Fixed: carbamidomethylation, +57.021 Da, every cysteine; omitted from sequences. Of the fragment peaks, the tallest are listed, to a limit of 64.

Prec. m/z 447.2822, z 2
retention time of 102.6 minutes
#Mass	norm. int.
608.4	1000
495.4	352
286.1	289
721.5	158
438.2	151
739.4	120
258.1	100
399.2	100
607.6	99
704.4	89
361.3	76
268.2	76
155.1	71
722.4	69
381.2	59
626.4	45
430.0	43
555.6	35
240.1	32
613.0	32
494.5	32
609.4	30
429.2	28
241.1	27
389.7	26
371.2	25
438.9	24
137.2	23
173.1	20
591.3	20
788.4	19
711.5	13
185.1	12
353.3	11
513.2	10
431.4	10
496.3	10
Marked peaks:
* 495.4 = y4
* 608.4 = y5 +I
* 721.5 = y6 +L
* 361.3 = y6++
* 389.7 = y7++ +G
* 173.1 = b2 +DG
* 286.1 = b3 +L
* 399.2 = b4 +I
* 513.2 = b5 +N
* 626.4 = b6 +L
* 739.4 = b7 +I
* 137.2 = y1-H2O
* 704.4 = y6-NH3
* 258.1 = a3
* 371.2 = a4
* 438.2 = prec-H2O++
Proposed peptide: DGLINLIK(+8)
Conf.: weak, 50%
Other possibilities: DGLINIIK(+8), weak, 50%

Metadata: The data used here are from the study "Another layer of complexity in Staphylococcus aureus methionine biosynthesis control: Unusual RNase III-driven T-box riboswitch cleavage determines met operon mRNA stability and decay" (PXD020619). Source species: Staphylococcus aureus subsp. aureus str. Newman. Proteolytic enzyme: trypsin. The method of fragmentation was CID. Low-resolution MS/MS; allow 0.5 m/z on fragment masses.